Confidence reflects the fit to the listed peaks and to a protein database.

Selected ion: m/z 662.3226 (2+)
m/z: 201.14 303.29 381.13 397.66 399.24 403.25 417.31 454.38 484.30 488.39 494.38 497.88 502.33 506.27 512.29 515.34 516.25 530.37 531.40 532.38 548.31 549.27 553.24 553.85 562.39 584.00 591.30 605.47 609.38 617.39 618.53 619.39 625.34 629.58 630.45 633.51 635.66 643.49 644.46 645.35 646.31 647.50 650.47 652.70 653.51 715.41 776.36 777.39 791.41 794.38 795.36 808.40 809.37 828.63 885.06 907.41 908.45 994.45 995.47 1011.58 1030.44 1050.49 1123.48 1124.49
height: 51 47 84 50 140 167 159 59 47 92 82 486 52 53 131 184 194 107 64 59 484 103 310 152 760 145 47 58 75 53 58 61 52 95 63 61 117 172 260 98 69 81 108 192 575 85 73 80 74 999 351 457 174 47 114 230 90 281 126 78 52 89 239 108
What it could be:
#1 SIESIMDMNKR (firm)
Calculated mass: 1322.6323 Da; Error: -1.2 ppm; Matched intensity: 58%; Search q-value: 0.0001; Measured neutral mass: 1322.631 Da
Marked peaks: y6 (794.38), y9 2+ (562.39), parent-H2O 2+ (653.51), y8 2+ (497.88), y4 (548.31), y6 iso1 (795.36), y9-H2O 2+ (553.24), y8 (994.45), y9 (1123.48), y7 or b8 (907.41), y3 or b4 (417.31), b4-H2O or y3-H2O (399.24), b5-H2O (512.29), y8 iso1 (995.47), y9 iso1 (1124.49), b5 or y4-H2O (530.37), y4 iso1 (549.27), y6-NH3 (777.39), y7 2+ (454.38), a5 (502.33), b2 (201.14), y6 2+ (397.66), y2 (303.29)

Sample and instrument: Origin (species): Magallana gigas. Conditions of this sample: material: gill mitochondria; extract: phosphoprotein-enriched mitochondrial proteins. The digest was prepared with trypsin. Fragment tolerance: 0.5 m/z.